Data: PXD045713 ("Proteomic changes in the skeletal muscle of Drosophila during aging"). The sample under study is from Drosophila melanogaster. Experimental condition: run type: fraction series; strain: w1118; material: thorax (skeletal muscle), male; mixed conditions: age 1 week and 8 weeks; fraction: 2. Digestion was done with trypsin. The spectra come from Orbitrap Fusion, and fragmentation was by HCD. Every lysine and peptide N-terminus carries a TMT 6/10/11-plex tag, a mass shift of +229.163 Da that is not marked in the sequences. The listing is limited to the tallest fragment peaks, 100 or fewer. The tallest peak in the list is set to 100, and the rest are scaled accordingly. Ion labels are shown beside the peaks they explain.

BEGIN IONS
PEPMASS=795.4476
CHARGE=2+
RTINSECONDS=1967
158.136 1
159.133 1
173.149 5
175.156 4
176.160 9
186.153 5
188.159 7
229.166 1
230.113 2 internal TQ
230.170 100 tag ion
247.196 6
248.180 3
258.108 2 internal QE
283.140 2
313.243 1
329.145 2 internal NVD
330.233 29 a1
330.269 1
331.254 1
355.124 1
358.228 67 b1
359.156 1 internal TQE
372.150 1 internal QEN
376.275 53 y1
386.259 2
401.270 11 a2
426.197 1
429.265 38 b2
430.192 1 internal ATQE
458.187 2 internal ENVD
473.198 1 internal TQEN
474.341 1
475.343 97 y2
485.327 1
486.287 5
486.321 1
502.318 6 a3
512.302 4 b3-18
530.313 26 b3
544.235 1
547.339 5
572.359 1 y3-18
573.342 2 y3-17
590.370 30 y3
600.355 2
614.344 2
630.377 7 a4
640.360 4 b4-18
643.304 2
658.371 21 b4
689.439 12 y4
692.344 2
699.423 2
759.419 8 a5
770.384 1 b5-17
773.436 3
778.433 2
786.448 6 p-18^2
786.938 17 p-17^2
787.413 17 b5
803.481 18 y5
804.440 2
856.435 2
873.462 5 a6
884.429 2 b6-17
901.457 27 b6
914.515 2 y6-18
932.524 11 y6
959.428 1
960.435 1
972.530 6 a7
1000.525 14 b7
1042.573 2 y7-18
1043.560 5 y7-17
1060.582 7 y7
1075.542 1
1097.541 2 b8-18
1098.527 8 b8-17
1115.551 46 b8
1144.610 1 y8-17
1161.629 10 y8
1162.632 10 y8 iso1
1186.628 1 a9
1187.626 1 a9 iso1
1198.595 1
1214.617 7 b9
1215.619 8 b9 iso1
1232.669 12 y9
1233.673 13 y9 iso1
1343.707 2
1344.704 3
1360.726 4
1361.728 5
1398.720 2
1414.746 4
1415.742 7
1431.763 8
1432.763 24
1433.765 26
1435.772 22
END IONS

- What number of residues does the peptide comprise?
  Length: 10 residues.

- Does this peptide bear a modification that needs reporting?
  No, none to report.

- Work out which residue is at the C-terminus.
  That is lysine (K).

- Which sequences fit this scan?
  QATQENVDVK
Confidence: very high

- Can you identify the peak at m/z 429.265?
  m/z 429.265, ion b2, the first 2 residues (QA), charge 1+.

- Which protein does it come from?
  LD36501p (CC4, Q9VX35), residues 283 to 292 (other genes whose proteins hold it: 1).

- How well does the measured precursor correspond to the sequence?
  The m/z calculates to 795.4486, so the error is -1.2 ppm.